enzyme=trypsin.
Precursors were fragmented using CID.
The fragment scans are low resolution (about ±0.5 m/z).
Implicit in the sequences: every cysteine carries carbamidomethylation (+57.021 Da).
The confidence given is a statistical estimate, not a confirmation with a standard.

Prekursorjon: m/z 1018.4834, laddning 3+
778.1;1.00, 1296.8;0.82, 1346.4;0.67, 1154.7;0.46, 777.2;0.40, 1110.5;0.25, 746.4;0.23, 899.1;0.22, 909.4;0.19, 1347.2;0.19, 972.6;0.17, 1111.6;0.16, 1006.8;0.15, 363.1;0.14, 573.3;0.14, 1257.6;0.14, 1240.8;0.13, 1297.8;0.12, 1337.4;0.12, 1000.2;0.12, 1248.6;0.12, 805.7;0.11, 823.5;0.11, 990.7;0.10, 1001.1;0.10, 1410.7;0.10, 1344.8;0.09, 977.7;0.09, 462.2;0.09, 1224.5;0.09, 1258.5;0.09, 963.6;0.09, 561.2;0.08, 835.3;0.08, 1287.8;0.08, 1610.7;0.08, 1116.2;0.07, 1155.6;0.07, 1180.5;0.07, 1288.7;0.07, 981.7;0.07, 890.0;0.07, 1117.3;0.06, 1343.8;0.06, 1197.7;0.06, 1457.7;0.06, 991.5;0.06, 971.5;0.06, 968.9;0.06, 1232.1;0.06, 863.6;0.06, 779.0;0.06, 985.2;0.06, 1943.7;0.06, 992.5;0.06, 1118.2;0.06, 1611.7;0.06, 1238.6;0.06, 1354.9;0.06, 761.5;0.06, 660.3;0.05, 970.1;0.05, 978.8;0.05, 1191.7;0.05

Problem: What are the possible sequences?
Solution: VFVGGISYGTDDQSLADAFSNYGQVVESK
How sure: 0.99

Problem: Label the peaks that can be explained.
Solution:
- 363.1: y3
- 462.2: y4
- 561.2: y5
- 573.3: b6
- 660.3: b7
- 746.4: y7
- 761.5: b15-H2O++
- 823.5: b8
- 863.6: b17++
- 890.0: b18-H2O++
- 899.1: b18++
- 909.4: y8
- 963.6: b19-H2O++ or b10-H2O
- 972.6: b19++
- 1110.5: y10
- 1111.6: y10 isotope
- 1116.2: y21++
- 1154.7: b22++
- 1197.7: y22++
- 1232.1: y23-H2O++
- 1240.8: y23++
- 1257.6: y11
- 1258.5: y11 isotope
- 1287.8: b25-H2O++
- 1296.8: b25++
- 1337.4: b26-H2O++
- 1346.4: b26++
- 1354.9: y26++
- 1410.7: b27++
- 1610.7: b16
- 1611.7: b16 isotope
- 1943.7: b19